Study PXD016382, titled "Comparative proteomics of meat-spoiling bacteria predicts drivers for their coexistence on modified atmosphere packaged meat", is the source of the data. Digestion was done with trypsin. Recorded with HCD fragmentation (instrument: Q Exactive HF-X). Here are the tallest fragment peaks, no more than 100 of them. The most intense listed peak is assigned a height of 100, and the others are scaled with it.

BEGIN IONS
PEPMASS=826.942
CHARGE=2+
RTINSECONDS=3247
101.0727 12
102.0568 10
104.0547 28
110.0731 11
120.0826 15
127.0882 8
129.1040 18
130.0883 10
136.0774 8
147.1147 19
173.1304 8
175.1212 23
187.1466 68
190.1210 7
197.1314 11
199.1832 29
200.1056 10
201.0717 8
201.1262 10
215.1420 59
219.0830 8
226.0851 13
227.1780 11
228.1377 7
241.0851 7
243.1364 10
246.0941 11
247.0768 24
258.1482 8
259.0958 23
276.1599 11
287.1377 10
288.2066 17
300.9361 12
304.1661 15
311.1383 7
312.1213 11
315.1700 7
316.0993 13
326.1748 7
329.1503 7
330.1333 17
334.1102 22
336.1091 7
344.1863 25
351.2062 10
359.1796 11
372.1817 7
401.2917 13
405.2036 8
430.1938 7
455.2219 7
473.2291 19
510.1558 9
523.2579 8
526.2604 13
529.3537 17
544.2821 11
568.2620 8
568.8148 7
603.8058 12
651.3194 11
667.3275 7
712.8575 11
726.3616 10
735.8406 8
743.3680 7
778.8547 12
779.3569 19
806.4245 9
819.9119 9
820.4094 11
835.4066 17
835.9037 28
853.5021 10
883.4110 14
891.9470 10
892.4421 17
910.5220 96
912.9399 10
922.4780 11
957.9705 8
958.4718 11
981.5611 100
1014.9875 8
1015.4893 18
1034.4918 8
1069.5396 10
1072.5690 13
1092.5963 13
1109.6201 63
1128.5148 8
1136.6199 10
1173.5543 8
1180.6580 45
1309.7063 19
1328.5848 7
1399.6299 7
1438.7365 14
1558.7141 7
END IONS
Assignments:
mz,ion
175.1212,y1 +R
288.2066,y2 +L
401.2917,y3 +L
529.3537,y5 +GA
853.5021,y8 +D[Dehydrated]NI
910.5220,y9 +G
981.5611,y10 +A
1109.6201,y11 +Q
1180.6580,y12 +A
1309.7063,y13 +E
1438.7365,y14 +E
215.1420,b2 +TL
344.1863,b3 +E
473.2291,b4 +E
743.3680,b7 +AQA
1092.5963,y11-NH3
197.1314,b2-H2O
326.1748,b3-H2O
455.2219,b4-H2O
526.2604,b5-H2O
187.1466,a2
199.1832,int(LL-CO)
200.1056,int(AQ)
226.0851,int(AGD[Dehydrated])
227.1780,int(LL)
228.1377,int(NI)
241.0851,int(EE-H2O)
243.1364,int(LE)
259.0958,int(EE)
311.1383,int(EAQ-H2O)
312.1213,int(EEA-H2O)
329.1503,int(EAQ)
330.1333,int(EEA)
372.1817,int(LEE)
101.0727,Imm-Q
102.0568,Imm-E
Best hit: TLEEAQAGD[Dehydrated]NIGALLR (good, 85%)
PTMs: dehydration on D9 | Chemical formula: C70H117N21O25 | Calculated mass: 1651.8529 Da | Explained intensity: 53% | Cleavages seen: 11 of 15 | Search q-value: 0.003